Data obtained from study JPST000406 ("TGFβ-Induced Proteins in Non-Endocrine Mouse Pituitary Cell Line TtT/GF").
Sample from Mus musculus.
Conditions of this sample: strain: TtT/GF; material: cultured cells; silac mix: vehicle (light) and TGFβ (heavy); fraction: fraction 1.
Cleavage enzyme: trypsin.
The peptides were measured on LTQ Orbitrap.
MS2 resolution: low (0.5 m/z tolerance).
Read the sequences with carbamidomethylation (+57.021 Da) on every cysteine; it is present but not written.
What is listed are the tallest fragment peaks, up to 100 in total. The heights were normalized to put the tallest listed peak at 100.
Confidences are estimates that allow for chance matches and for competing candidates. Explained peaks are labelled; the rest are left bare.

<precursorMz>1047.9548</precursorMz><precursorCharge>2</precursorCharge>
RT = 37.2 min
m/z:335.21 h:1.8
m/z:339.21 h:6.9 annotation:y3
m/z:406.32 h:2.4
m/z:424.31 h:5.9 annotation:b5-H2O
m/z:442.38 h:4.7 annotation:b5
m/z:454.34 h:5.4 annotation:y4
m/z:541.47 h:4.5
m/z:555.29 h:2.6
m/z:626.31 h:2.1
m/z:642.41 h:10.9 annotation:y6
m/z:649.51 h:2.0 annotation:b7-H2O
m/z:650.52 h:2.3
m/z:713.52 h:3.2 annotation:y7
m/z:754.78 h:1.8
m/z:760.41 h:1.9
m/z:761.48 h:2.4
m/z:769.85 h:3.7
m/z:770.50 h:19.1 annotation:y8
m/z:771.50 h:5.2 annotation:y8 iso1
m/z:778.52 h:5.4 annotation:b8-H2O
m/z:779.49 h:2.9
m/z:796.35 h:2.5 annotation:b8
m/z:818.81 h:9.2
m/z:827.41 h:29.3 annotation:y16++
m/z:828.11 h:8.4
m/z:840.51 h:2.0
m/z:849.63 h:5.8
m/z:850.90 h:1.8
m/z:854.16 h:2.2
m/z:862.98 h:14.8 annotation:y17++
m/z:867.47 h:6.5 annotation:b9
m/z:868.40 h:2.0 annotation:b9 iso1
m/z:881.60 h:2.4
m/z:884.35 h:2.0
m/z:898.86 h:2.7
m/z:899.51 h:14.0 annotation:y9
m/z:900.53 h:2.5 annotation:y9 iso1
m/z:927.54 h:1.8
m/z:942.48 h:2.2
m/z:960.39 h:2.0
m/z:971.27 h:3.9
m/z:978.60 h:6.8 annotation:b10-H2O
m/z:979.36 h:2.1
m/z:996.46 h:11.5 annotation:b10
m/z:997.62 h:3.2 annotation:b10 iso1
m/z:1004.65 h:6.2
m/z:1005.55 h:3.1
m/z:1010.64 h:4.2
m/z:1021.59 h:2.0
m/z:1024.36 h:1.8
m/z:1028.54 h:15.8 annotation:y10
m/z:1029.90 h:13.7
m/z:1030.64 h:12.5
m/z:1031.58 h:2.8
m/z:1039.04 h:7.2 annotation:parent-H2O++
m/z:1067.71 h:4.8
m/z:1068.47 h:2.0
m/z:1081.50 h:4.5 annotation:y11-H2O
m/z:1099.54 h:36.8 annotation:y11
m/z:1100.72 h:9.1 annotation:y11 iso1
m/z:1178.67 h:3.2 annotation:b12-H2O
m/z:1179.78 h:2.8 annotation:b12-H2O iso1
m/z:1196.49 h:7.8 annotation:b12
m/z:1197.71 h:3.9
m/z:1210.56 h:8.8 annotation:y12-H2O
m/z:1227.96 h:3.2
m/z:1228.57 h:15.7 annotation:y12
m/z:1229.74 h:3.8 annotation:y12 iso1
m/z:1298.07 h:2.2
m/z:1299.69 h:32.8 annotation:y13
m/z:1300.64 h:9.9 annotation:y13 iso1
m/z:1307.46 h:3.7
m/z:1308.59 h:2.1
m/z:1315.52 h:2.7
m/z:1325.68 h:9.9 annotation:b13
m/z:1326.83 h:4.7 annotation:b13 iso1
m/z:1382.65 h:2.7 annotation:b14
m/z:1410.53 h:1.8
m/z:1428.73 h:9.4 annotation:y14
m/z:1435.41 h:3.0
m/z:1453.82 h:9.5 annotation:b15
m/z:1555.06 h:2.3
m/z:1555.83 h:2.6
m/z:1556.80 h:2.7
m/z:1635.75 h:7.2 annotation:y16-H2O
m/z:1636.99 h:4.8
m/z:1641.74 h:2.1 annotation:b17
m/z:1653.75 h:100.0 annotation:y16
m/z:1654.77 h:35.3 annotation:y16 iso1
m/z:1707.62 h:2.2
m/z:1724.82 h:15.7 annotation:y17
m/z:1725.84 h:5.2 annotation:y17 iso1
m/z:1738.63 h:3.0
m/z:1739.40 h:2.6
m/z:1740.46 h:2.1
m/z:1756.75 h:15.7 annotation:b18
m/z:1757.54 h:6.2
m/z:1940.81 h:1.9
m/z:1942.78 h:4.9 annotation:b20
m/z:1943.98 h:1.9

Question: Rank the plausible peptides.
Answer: GPSEAPQEAEAEEGATSDGEK(+6.02) (prob. 99%)

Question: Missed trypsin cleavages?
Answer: Missed cleavages: none.